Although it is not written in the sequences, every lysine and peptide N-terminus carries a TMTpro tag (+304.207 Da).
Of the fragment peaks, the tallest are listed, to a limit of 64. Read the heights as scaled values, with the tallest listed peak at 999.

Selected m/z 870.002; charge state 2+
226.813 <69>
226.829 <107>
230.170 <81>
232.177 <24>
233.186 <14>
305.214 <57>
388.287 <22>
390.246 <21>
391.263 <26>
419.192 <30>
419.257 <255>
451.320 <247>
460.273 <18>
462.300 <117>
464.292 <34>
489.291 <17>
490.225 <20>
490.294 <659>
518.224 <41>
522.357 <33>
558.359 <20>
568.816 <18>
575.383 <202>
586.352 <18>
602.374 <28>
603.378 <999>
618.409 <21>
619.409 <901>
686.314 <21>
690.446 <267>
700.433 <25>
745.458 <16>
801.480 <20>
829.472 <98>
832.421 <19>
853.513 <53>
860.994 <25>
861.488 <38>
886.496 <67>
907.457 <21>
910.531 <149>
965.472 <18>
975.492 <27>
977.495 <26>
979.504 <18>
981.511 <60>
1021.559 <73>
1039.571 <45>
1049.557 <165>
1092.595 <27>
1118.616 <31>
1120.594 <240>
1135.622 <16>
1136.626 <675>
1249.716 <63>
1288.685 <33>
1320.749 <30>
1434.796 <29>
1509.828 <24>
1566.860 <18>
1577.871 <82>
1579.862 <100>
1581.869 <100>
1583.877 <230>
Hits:
  NALPEGYAPAK 99%
Monoisotopic mass: 1737.9911 Da
Bond coverage: 10 of 10
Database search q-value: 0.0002
Measured neutral mass: 1737.989 Da
Order not shown by the fragments: none
Ions assigned:
226.813 <69> = ?
226.829 <107> = ?
230.170 <81> = ?
232.177 <24> = ?
233.186 <14> = ?
305.214 <57> = cleaved tag
388.287 <22> = ?
390.246 <21> = ?
391.263 <26> = a1
419.192 <30> = ?
419.257 <255> = b1
451.320 <247> = y1
460.273 <18> = ?
462.300 <117> = a2
464.292 <34> = ?
489.291 <17> = ?
490.225 <20> = ?
490.294 <659> = b2
518.224 <41> = int PEGYA
522.357 <33> = y2
558.359 <20> = ?
568.816 <18> = y8++
575.383 <202> = a3
586.352 <18> = b3-NH3
602.374 <28> = ?
603.378 <999> = b3
618.409 <21> = ?
619.409 <901> = y3
686.314 <21> = ?
690.446 <267> = y4
700.433 <25> = b4
745.458 <16> = ?
801.480 <20> = a5
829.472 <98> = b5
832.421 <19> = ?
853.513 <53> = y5
860.994 <25> = prec-H2O++
861.488 <38> = prec-NH3++
886.496 <67> = b6
907.457 <21> = ?
910.531 <149> = y6
965.472 <18> = ?
975.492 <27> = ?
977.495 <26> = ?
979.504 <18> = ?
981.511 <60> = ?
1021.559 <73> = y7-H2O
1039.571 <45> = y7
1049.557 <165> = b7
1092.595 <27> = a8
1118.616 <31> = y8-H2O
1120.594 <240> = b8
1135.622 <16> = ?
1136.626 <675> = y8
1249.716 <63> = y9
1288.685 <33> = b10
1320.749 <30> = y10
1434.796 <29> = ?
1509.828 <24> = ?
1566.860 <18> = ?
1577.871 <82> = ?
1579.862 <100> = ?
1581.869 <100> = ?
1583.877 <230> = ?

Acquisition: The proteins had been digested by trypsin. Spectra were acquired on Orbitrap Fusion Lumos.